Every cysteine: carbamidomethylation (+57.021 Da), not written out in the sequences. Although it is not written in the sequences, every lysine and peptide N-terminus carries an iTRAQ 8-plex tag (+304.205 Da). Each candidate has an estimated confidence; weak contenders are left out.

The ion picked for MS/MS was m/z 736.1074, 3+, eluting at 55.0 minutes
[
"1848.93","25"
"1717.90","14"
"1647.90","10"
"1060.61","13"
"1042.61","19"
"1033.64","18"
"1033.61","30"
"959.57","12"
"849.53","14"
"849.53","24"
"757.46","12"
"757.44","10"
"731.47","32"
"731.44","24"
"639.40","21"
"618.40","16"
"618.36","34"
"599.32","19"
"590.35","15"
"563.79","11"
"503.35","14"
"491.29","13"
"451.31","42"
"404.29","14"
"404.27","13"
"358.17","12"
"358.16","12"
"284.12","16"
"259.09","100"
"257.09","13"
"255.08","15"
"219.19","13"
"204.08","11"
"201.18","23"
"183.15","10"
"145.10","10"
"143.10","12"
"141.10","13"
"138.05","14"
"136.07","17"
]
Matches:
  VVDLLDTLPSPLSTK, firm
Modified residues: only the fixed ones
Chemical formula: C86[13C]14H172N22[15N]2O30
Error: -3.5 ppm
Matched intensity: 32%
Bonds covered: 10 of 14
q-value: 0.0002
From protein: Glutamate decarboxylase (Ahy_B05g075661, A0A444Z1P6)
Location: 444-458
Species: Arachis hypogaea
Precursor neutral mass: 2205.300 Da
What each peak is: [(451.31, "y1"), (618.36, "b3"), (731.47, "b4"), (1033.61, "y7"), (639.40, "y3"), (1042.61, "b7-H2O"), (503.35, "b2"), (849.53, "y5"), (404.27, "b1"), (1060.61, "b7"), (959.57, "b6")]

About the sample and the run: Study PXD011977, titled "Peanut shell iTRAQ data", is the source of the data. The analysed material came from Arachis hypogaea. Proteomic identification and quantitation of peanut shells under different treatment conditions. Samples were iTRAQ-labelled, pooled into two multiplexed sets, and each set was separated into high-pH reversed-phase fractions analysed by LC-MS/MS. Sample conditions: run type: fraction series; material: shell; extract: high-pH reversed-phase peptide fraction; itraq channels: mixed treatment conditions. Proteins were cut into peptides with trypsin. The mass spectrometer was TripleTOF 5600.